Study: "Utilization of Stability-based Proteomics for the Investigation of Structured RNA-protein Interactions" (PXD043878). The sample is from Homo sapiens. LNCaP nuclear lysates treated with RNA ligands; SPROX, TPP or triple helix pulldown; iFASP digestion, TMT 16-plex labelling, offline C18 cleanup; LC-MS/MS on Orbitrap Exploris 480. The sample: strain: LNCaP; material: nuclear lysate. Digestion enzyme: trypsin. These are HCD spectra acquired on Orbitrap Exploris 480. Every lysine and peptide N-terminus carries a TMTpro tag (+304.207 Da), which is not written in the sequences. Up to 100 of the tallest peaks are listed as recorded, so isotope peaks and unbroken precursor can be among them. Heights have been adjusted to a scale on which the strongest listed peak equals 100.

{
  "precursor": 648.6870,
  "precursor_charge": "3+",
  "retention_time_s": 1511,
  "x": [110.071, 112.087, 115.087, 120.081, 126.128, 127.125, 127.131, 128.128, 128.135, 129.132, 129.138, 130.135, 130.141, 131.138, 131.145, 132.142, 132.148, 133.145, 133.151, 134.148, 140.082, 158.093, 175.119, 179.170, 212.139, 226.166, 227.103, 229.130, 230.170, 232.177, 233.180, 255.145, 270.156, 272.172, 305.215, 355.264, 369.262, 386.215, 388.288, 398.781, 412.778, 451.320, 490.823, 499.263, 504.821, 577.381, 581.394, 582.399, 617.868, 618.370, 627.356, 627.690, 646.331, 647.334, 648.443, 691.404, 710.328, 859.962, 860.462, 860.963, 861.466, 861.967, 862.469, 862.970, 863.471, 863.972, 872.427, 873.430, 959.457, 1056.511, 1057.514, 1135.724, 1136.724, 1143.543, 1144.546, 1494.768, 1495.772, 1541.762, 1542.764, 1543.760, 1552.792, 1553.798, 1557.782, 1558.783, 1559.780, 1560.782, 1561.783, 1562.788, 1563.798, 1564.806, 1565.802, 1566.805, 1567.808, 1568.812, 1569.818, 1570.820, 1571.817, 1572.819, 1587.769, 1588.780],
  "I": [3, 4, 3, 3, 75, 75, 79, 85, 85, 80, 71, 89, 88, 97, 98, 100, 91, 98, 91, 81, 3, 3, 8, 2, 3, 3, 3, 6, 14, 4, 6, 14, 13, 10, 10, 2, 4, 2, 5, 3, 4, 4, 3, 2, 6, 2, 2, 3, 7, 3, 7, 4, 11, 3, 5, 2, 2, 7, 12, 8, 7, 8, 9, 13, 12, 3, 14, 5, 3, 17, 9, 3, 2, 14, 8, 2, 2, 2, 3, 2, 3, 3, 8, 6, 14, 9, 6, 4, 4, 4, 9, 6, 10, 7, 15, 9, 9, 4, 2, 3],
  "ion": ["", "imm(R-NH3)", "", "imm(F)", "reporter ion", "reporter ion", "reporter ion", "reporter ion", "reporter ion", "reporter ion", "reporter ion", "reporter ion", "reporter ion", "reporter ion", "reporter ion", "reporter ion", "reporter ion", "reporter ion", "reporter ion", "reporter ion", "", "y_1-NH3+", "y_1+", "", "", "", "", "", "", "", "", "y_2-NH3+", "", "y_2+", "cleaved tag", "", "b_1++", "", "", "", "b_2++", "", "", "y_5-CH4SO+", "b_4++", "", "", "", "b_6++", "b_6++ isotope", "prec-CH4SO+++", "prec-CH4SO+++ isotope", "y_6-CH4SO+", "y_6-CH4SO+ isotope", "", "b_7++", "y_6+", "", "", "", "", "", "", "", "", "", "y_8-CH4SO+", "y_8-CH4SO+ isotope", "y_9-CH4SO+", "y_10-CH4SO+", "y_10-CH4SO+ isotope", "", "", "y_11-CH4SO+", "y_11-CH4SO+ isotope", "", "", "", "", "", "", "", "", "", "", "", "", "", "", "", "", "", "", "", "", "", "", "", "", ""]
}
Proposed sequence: KSPSPEFSGM[Oxidation]PR
ID confidence: very high, 99%
Close rivals: n/a
Modified residues: oxidation on M10
Monoisotopic mass: 1943.0432 Da
Error: -2.1 ppm
Intensity explained: 83%
Cleavages seen: 7 of 11
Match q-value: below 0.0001